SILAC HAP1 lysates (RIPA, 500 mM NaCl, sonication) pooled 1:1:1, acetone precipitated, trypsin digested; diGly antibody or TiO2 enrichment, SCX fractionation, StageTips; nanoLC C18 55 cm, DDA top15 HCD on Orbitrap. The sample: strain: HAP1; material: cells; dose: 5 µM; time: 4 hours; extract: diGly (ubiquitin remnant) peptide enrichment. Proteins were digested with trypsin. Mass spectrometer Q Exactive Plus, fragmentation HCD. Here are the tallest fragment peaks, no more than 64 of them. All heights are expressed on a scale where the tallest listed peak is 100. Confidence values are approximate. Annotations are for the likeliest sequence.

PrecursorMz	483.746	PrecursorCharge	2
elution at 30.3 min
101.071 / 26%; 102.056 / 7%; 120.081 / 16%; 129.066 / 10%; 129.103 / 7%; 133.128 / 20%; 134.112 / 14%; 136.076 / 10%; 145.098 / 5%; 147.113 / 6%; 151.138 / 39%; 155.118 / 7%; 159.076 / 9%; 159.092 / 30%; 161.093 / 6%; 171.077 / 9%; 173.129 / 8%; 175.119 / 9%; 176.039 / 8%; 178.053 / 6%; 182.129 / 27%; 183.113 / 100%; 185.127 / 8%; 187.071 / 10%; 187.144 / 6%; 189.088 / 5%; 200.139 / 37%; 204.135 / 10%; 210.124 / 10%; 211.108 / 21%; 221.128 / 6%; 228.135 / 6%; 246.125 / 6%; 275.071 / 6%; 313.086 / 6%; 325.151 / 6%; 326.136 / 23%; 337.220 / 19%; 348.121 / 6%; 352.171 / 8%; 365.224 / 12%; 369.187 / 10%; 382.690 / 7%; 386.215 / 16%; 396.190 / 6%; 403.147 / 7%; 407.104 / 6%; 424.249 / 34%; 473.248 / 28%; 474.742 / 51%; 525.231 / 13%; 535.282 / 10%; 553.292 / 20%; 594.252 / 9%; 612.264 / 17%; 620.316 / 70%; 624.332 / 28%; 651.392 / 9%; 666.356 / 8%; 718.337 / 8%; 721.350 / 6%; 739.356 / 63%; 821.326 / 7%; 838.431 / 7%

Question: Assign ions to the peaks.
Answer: 151.138 y1 +K[Label:2H(4)], 337.220 y2 +W, 424.249 y3 +S, 553.292 y4 +E, 624.332 y5 +A, 739.356 y6 +D, 838.431 y7 +V, 228.135 b2 +QV, 133.128 y1-H2O, 134.112 y1-NH3, 535.282 y4-H2O, 721.350 y6-H2O, 210.124 b2-H2O, 211.108 b2-NH3, 325.151 b3-H2O, 326.136 b3-NH3, 396.190 b4-H2O, 525.231 b5-H2O, 612.264 b6-H2O, 101.071 a1, 200.139 a2, 474.742 parent-H2O(2+), 159.076 int DA-CO, 187.071 int DA, 403.147 int DAES, 102.056 immonium E, 159.092 immonium W

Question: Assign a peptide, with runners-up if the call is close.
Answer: QVDAESWK[Label:2H(4)], 0.99

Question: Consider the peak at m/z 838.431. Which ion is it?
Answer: The peak at m/z 838.431 is y7: the last 7 residues (VDAESWK), charge 1+.

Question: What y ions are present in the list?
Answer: y1, y2, y3, y4, y5, y6 and y7.

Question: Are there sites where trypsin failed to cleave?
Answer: It has none.

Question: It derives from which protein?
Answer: Threonine--tRNA ligase 1, cytoplasmic (TARS1, P26639), residues 92 to 99.